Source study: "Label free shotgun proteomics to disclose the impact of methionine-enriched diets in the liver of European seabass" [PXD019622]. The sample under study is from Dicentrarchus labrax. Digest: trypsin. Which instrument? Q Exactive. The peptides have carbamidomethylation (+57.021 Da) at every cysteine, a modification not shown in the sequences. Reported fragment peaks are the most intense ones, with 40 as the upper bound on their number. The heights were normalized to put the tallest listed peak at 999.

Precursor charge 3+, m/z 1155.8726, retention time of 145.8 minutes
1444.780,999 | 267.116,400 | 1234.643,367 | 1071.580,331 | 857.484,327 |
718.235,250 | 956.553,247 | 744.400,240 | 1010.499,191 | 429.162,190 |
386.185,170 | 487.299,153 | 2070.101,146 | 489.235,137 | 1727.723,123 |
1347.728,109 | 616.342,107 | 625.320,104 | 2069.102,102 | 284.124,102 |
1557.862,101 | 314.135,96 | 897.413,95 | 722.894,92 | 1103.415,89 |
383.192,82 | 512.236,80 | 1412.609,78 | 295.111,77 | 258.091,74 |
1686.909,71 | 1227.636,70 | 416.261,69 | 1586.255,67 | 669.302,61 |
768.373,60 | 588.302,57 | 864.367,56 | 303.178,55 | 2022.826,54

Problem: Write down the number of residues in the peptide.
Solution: Number of residues: 29.

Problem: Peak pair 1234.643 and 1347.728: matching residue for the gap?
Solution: The spacing comes out at 113.085. That corresponds to leucine or isoleucine (L/I), residue mass 113.084.

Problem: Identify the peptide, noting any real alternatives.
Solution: MYPTDDCEPCKPGEVELPLYDVIQEALQR
Chance of being right: 99%

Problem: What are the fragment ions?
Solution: 1444.780: y12, 267.116: a2, 1234.643: y10, 1071.580: y9, 857.484: y7, 718.235: internal PTDDCE, 956.553: y8, 744.400: y6, 429.162: internal PTDD, 386.185: internal PCK, 487.299: y4, 2070.101: y18 M+1, 489.235: internal PLYD, 1347.728: y11, 616.342: y5, 625.320: internal PGEVEL, 2069.102: y18, 284.124: internal PGE, 1557.862: y13, 314.135: internal PTD, 722.894: y12^2, 383.192: internal PGEV, 512.236: internal PGEVE, 295.111: b2, 258.091: internal PC, 1686.909: y14, 1227.636: y21^2, 416.261: y3, 1586.255: y27^2, 669.302: internal PCKPGE, 588.302: internal PLYDV, 303.178: y2

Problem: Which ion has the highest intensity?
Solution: m/z 1444.780 is identified as y12, representing the last 12 residues (PLYDVIQEALQR), charge 1+.

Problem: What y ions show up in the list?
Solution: y2, y3, y4, y5, y6, y7, y8, y9, y10, y11, y12, y13, y14, y18, y21 and y27.